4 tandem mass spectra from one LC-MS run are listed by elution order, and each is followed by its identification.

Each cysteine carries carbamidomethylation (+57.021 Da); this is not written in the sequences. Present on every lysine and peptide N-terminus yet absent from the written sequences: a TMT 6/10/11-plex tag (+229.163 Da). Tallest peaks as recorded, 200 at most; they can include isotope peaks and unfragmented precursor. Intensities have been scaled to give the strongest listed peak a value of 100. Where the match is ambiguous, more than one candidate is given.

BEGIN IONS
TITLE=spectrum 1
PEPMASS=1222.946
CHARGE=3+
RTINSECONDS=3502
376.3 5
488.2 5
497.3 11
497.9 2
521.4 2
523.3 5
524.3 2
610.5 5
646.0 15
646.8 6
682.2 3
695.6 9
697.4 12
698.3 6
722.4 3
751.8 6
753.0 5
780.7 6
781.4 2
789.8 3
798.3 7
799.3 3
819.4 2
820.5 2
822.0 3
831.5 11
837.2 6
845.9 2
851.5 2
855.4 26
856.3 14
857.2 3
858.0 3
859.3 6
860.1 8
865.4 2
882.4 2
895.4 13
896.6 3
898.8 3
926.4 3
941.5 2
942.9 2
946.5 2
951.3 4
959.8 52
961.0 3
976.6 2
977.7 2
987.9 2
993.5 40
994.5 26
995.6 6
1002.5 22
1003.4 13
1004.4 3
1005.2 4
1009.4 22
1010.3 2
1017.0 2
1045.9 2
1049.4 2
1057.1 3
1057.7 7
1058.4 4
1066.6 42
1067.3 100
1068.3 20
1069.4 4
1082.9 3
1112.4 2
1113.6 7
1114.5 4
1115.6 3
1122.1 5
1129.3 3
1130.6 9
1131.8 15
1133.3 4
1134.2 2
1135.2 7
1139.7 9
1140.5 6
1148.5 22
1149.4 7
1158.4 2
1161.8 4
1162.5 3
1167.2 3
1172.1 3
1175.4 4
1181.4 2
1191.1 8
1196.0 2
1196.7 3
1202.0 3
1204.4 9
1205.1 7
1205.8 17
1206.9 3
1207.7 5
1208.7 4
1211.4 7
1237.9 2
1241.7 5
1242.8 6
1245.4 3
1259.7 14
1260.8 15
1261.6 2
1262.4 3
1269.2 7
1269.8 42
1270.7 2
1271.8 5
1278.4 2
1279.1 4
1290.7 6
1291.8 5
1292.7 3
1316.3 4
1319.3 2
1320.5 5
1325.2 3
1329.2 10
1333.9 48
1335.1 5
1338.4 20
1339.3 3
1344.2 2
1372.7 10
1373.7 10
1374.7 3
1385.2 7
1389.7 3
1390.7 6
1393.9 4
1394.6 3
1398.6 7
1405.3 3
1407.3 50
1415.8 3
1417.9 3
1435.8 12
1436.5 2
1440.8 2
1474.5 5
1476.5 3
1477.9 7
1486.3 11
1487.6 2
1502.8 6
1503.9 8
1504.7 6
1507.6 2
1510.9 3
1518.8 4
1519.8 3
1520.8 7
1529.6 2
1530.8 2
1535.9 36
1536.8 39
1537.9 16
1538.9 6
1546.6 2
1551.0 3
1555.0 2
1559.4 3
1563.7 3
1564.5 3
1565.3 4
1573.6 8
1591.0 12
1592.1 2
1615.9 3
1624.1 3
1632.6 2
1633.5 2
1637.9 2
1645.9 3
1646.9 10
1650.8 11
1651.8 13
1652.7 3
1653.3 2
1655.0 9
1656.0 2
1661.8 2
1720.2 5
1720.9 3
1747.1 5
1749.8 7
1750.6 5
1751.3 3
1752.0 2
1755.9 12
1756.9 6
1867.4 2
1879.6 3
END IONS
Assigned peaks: y1 = 376.3, b2 = 488.2, b6++ = 497.3, y2 = 523.3, b9++ = 646.0, b10++ = 695.6, y4 = 697.4, y4 isotope = 698.3, b4 = 722.4, y6 = 855.4, y6 isotope = 856.3, b15++ = 895.4, b16++ = 959.8, b6 = 993.5, b6 isotope = 994.5, y7 = 1002.5, y7 isotope = 1003.4, b17++ = 1009.4, b18++ = 1066.6, y8 = 1130.6, y19++ = 1139.7, b19++ = 1148.5, b20++ = 1204.4, y9 = 1259.7, y10 = 1372.7, y10 isotope = 1373.7, b10 = 1389.7, b11 = 1502.8, y11 = 1535.9, y11 isotope = 1536.8, y12 = 1650.8, y12 isotope = 1651.8, y28++ = 1655.0, y13 = 1749.8
Leading candidate: EESFRDPAEVLGTGAEVDYLEQFGTSSFK
ID confidence: almost certain, 99%
Formula: C158[13C]8H250N36[15N]2O55; Theoretical neutral mass: 3665.8143 Da; Share of listed intensity explained: 36%; Taxon: Homo sapiens; Residues the ladder does not order: S3-F4, R5-D6, P7-E9, G12-A15, G24-T25

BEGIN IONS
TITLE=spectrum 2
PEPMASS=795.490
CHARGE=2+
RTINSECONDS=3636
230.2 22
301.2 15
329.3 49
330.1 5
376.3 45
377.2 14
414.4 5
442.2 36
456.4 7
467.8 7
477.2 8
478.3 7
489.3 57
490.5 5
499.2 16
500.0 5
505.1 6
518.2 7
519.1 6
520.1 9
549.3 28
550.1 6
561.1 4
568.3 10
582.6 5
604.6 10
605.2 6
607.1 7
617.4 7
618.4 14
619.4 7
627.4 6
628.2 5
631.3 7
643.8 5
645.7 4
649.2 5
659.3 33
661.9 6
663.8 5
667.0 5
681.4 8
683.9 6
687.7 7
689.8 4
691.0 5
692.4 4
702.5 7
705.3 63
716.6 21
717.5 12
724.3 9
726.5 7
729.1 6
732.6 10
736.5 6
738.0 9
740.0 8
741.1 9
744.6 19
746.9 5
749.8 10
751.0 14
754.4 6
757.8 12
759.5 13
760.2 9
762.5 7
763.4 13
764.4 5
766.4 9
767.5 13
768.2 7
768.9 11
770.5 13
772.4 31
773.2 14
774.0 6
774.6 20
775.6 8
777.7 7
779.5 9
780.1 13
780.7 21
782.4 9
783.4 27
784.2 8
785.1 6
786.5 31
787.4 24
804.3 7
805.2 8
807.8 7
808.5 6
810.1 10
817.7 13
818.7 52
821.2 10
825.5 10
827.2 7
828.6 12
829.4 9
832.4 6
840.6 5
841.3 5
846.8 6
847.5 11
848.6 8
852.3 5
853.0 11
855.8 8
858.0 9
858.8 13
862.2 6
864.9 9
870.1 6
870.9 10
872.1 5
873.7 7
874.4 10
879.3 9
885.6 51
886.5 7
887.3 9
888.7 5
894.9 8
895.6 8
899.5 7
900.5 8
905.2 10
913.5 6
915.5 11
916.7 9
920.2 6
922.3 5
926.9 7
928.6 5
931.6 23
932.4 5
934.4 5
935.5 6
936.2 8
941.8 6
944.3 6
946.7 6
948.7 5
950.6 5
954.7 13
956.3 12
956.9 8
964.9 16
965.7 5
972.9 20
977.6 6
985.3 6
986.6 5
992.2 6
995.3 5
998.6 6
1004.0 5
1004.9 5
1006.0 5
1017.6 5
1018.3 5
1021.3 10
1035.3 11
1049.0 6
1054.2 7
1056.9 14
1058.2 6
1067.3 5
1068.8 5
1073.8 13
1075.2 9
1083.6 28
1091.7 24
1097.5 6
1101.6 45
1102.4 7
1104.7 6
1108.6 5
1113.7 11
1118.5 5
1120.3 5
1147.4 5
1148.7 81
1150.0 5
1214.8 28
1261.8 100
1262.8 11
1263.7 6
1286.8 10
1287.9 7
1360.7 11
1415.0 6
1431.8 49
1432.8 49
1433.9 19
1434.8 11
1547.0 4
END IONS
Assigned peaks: a1 = 301.2, b1 = 329.3, y1 = 376.3, y1 isotope = 377.2, a2 = 414.4, b2 = 442.2, y2 = 489.3, b3 = 499.2, y3 = 618.4, y3 isotope = 619.4, b4 = 659.3, y4 = 705.3, b5-H2O = 754.4, b5 = 772.4, precursor-H2O++ = 786.5, y5 = 818.7, b6 = 885.6, b6 isotope = 886.5, y6 = 931.6, y6 isotope = 932.4, b8-H2O = 1083.6, y7 = 1091.7, b8 = 1101.6, y8 = 1148.7, b9 = 1214.8, y9 = 1261.8, y9 isotope = 1262.8
Leading candidate: VLGCILSELK
ID confidence: almost certain, 99%
Formula: C66[13C]8H130N14[15N]2O19S; Theoretical neutral mass: 1588.9628 Da; Share of listed intensity explained: 36%; Taxon: Homo sapiens; Residues the ladder does not order: none

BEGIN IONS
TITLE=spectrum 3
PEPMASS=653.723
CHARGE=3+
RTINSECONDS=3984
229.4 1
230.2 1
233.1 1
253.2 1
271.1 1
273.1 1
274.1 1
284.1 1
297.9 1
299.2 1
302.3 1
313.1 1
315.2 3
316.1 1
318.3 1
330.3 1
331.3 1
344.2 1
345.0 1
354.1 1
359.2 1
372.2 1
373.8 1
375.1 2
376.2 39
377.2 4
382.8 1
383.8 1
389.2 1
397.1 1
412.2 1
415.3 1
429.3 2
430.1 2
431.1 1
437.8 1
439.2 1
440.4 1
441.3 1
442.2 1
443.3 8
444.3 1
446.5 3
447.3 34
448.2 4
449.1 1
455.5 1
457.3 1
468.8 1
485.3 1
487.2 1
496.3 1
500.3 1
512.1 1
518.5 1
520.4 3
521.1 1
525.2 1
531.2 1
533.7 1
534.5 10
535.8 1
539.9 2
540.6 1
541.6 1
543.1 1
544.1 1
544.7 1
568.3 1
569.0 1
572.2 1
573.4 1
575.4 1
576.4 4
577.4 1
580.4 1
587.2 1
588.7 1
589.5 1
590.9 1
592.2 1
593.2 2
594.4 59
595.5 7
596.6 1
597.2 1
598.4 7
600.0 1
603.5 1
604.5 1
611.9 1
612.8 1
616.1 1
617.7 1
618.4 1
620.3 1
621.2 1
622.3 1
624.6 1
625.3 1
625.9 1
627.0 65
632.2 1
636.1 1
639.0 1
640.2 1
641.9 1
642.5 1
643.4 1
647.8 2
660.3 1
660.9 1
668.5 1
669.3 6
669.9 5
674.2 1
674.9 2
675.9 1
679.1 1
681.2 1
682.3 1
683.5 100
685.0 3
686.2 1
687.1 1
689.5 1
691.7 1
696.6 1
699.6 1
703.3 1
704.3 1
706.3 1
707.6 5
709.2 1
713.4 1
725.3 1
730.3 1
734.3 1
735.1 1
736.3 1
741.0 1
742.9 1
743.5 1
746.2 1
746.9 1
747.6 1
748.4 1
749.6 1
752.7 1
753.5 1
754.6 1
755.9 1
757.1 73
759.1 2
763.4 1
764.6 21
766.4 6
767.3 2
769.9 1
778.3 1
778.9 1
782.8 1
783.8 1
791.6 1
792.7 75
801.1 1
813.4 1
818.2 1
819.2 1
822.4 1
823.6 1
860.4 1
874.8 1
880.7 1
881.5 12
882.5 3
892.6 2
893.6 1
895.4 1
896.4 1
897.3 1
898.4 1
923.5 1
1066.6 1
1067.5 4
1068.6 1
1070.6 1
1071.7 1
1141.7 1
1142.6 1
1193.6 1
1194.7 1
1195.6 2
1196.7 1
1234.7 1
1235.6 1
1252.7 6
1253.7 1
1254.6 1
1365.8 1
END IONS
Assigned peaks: y1 = 376.2, y1 isotope = 377.2, y2-H2O = 429.3, b2 = 443.3, b2 isotope = 444.3, y2 = 447.3, y2 isotope = 448.2, b7++ = 534.5, y3-H2O = 576.4, y3-H2O isotope = 577.4, y3 = 594.4, y3 isotope = 595.5, b8++ = 598.4, b9++ = 627.0, b10++ = 683.5, y4 = 707.6, b11++ = 757.1, y11++ = 759.1, y5 = 764.6, b5 = 766.4, b5 isotope = 767.3, b12++ = 792.7, b6 = 881.5, b6 isotope = 882.5, y6 = 892.6, y6 isotope = 893.6, b7 = 1067.5, b7 isotope = 1068.6, b8 = 1195.6, b8 isotope = 1196.7, b9 = 1252.7, b9 isotope = 1253.7
Leading candidate: NVPLLDWQGIFAK
ID confidence: almost certain, 99%
Formula: C88[13C]8H149N19[15N]2O22; Theoretical neutral mass: 1958.1395 Da; Share of listed intensity explained: 85%; Taxon: Homo sapiens; Residues the ladder does not order: N1-V2, P3-L5

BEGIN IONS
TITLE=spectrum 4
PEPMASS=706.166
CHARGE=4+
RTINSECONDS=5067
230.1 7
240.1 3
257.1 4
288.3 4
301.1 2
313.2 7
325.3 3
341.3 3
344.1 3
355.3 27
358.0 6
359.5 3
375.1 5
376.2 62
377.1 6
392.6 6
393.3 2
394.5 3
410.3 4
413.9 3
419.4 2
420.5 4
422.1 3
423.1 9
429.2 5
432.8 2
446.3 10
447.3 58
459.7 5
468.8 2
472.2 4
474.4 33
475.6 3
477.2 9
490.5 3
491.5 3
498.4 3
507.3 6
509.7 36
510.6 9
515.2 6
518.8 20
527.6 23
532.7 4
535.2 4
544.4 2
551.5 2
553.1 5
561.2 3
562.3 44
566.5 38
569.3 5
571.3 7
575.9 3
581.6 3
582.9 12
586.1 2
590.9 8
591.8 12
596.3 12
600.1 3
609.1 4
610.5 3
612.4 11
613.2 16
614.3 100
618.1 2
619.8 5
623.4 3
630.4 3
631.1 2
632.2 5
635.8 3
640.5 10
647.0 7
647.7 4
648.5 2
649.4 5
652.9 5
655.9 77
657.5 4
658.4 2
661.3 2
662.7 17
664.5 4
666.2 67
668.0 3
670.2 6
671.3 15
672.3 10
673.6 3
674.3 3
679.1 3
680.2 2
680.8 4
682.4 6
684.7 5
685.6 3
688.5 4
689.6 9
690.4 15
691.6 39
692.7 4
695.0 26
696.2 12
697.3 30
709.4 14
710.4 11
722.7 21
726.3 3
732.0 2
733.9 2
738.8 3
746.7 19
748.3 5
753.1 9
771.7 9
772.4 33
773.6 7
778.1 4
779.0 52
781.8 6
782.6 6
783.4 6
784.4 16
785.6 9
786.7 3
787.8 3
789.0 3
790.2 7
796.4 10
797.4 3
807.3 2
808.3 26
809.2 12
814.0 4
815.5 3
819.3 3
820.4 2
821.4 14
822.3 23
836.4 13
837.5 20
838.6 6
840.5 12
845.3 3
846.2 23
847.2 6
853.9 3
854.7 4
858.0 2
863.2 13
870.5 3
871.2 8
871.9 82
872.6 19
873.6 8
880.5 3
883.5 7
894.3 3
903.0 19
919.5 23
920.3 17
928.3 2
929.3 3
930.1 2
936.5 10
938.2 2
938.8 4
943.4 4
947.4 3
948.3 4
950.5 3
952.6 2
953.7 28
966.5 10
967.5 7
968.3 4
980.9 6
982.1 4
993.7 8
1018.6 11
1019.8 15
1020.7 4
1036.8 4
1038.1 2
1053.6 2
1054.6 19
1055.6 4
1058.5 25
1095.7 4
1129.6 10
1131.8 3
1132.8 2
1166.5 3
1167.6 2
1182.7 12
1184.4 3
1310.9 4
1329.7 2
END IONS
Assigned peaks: y2 = 288.3, y6++ = 355.3, b6++ = 474.4, b7++ = 509.7, b8++ = 566.5, y5 = 612.4, y11++ = 640.5, b10++ = 666.2, b4 = 671.3, y12++ = 690.4, y6 = 709.4, b11++ = 722.7, y13++ = 746.7, b12++ = 772.4, b5 = 784.4, b5 isotope = 785.6, b13++ = 821.4, y7 = 837.5, y7 isotope = 838.6, y15++ = 846.2, b14-H2O++ = 863.2, b14++ = 871.9, y16++ = 903.0, y8 = 966.5, y8 isotope = 967.5, b7 = 1018.6, y18++ = 1019.8
Leading candidate: ELQALYALQALVVTLEQPPNLLR
ID confidence: highly likely, 90%
Formula: C127[13C]4H218N31[15N]O36; Theoretical neutral mass: 2820.6316 Da; Share of listed intensity explained: 29%; Taxon: Homo sapiens; Residues the ladder does not order: E1-A4, Q9-A10, P19-L21, L22-R23

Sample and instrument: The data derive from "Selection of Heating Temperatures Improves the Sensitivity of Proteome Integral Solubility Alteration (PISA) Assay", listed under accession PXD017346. Sample origin: Homo sapiens. Recorded for this sample: material: cell line lysate. Digested with trypsin. MS2 spectra: CID, acquired on Orbitrap Fusion. Fragment masses are of low resolution, good to about 0.5 m/z.